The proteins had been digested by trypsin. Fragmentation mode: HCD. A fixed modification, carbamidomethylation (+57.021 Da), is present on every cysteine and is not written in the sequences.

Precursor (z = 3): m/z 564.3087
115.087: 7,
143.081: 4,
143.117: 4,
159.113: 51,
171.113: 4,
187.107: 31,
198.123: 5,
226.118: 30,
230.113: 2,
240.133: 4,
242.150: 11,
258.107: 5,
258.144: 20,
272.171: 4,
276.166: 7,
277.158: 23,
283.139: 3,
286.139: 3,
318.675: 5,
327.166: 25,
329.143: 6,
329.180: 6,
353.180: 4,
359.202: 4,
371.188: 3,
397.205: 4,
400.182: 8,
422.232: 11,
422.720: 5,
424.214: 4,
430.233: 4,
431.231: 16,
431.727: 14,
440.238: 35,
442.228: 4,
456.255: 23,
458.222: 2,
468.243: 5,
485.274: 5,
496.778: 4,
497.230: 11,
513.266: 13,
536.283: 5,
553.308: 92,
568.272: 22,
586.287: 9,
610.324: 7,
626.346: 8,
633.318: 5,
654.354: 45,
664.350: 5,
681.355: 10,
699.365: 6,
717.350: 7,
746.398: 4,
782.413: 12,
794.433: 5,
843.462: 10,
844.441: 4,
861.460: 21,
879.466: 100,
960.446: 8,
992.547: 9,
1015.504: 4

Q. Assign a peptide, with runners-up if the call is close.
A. SVAAEGALLPQTPPSPR (99%)

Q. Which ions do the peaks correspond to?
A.
* 272.171 = y2
* 359.202 = y3
* 456.255 = y4
* 553.308 = y5
* 277.158 = y5^2+
* 654.354 = y6
* 782.413 = y7
* 879.466 = y8
* 440.238 = y8^2+
* 992.547 = y9
* 496.778 = y9^2+
* 187.107 = b2
* 258.144 = b3
* 329.180 = b4
* 458.222 = b5
* 586.287 = b7
* 699.365 = b8
* 536.283 = y5-NH3
* 318.675 = y6-H2O^2+
* 861.460 = y8-H2O
* 431.231 = y8-H2O^2+
* 431.727 = y8-NH3^2+
* 240.133 = b3-H2O
* 497.230 = b6-H2O
* 568.272 = b7-H2O
* 681.355 = b8-H2O
* 794.433 = b9-H2O
* 159.113 = a2
* 115.087 = AA-CO internal
* 143.081 = AA internal
* 143.117 = VA-CO internal
* 171.113 = VA internal
* 198.123 = PQ-CO internal
* 226.118 = PQ internal
* 230.113 = QT internal
* 242.150 = VAA internal
* 258.107 = AEG internal
* 327.166 = PQT internal
* 329.143 = AAEG internal
* 371.188 = VAAE internal

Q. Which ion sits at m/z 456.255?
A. The peak at m/z 456.255 is assigned to y4, which represents the last 4 residues (PSPR), charge 1+.